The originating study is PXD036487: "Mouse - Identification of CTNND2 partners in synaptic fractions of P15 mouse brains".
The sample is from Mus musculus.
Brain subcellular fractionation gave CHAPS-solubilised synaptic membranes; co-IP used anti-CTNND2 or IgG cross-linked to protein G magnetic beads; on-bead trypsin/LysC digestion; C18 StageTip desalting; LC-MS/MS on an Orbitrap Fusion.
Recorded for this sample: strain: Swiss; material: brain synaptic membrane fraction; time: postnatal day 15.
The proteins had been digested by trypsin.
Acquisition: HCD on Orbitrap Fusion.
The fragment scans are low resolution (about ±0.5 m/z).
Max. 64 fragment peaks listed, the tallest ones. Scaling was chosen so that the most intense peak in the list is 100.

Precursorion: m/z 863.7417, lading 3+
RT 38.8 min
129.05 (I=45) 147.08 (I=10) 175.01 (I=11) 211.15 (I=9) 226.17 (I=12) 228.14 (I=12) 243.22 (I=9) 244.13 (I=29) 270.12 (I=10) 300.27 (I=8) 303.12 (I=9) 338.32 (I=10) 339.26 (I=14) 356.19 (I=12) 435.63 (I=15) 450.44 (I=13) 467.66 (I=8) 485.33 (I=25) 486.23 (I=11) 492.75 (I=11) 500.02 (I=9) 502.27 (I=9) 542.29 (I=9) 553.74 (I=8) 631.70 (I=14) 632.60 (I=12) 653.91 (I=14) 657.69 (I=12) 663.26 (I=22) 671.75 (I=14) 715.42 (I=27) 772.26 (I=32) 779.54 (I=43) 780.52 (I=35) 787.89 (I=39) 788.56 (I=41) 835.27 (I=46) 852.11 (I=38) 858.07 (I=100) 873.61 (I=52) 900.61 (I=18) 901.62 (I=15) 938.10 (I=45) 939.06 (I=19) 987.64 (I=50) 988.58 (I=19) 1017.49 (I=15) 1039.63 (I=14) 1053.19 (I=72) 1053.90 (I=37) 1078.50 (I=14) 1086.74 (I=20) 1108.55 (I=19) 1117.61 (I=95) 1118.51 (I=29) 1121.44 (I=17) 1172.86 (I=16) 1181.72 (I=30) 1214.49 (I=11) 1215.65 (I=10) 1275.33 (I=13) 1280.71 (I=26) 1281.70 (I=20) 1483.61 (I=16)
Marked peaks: y1 +K (147.08), y2 +R (303.12), y3 +F (450.44), y6²⁺ +YQE (435.63), y7²⁺ +Q (500.02), y9 +SE (1214.49), y10²⁺ +Q (671.75), y13²⁺ +GGT (779.54), y15²⁺ +GM (873.61), y16²⁺ +E (938.10), y17²⁺ +V (987.64), y18²⁺ +M (1053.19), y19²⁺ +E (1117.61), y20²⁺ +K (1181.72), b2 +LN (228.14), b3 +K (356.19), b4 +E (485.33), b4²⁺ (243.22), b6 +MV (715.42), y1-H2O (129.05), y19-H2O²⁺ (1108.55), b2-NH3 (211.15), b3-H2O (338.32), b3-NH3 (339.26), p-H2O³⁺ (858.07), y9 isotope (1215.65)
Best hit: LNKEMVEGMGGTQSEQYQEFRK (firm)
Molecular formula: C109H173N31O38S2; Theoretical neutral mass: 2588.1999 Da; Error: +1.3 ppm; Explained intensity: 51%; Cleavages seen: 14 of 21; Source protein: Phosphatidylinositol 3-kinase catalytic subunit type 3 (Pik3c3, Q6PF93); Precursor neutral mass: 2588.203 Da